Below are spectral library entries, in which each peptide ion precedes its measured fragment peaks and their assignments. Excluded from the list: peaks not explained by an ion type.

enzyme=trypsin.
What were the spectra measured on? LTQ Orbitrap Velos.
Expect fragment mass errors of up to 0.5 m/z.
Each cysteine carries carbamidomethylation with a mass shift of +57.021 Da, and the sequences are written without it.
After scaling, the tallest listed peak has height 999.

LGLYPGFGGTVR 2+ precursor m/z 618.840
MZ 284.23 INT 177 "b3"
MZ 395.69 INT 76 "y8 2+"
MZ 419.29 INT 270 "a4"
MZ 447.26 INT 141 "b4"
MZ 448.29 INT 34 "b4 isotope"
MZ 477.31 INT 279 "y9 2+"
MZ 489.33 INT 89 "y5"
MZ 533.89 INT 85 "y10 2+"
MZ 693.44 INT 51 "y7"
MZ 748.49 INT 47 "b7"
MZ 790.50 INT 999 "y8"
MZ 791.43 INT 330 "y8 isotope"
MZ 953.61 INT 192 "y9"
MZ 954.64 INT 67 "y9 isotope"
Match confidence: almost certain